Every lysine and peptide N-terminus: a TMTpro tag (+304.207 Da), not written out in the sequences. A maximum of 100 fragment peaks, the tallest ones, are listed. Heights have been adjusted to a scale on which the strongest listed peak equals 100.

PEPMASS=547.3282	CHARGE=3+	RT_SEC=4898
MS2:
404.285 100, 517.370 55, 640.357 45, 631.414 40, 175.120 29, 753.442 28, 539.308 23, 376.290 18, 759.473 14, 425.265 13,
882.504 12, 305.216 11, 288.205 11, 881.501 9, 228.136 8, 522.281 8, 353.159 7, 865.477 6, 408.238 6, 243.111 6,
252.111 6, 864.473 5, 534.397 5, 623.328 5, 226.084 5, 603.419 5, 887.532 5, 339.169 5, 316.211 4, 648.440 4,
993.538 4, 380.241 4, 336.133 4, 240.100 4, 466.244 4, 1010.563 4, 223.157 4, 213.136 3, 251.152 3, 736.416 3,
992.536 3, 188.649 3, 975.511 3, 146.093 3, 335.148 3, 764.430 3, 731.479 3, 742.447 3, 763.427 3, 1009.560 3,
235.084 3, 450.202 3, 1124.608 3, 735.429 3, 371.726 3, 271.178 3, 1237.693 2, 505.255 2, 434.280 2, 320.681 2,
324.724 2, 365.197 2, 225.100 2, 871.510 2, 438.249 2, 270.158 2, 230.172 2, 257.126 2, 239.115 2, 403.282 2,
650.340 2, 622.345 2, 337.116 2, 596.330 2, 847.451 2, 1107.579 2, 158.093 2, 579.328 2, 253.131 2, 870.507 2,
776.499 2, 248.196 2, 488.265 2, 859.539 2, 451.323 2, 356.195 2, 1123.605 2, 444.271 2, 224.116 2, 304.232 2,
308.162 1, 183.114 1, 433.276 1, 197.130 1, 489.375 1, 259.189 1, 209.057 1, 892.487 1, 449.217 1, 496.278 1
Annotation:
ion	m/z
y1	175.120
y2	288.205
y3	425.265
y3++	213.136
y4	539.308
y4++	270.158
y5	640.357
y5++	320.681
y6	753.442
y7	881.501
y8	1009.560
y9	1123.605
b1	404.285
b2	517.370
b3	631.414
b4	759.473
b5	887.532
y1-NH3	158.093
y2-NH3	271.178
y3-NH3	408.238
y4-NH3	522.281
y5-H2O	622.345
y5-NH3	623.328
y6-H2O	735.429
y6-NH3	736.416
y7-NH3	864.473
y8-NH3	992.536
y8-H2O++	496.278
b4-NH3	742.447
b5-NH3	870.507
a1	376.290
a2	489.375
a3	603.419
a4	731.479
a5	859.539
HI-CO internal	223.157
NH-CO internal	224.116
LN internal	228.136
NQ internal	243.111
HI internal	251.152
NH internal	252.111
QQ internal	257.126
TNH-H2O internal	335.148
TNH internal	353.159
LNQ internal	356.195
NHI internal	365.197
LTNH internal	466.244
whole tag	305.216
Putative peptide: VLNQQLTNHIR - confident, 99%
Modified residues: only the fixed ones; Calculated monoisotopic mass: 1638.9490 Da; Mass error: +8.4 ppm; Bond coverage: 10 of 10; Measured neutral mass: 1638.963 Da; Order not fixed by the main ion series: none

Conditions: Sample source (organism): Mus musculus. Recorded for this sample: run type: fraction series; material: hippocampus; fraction: 1. enzyme=trypsin. These are HCD spectra acquired on Orbitrap Exploris 480.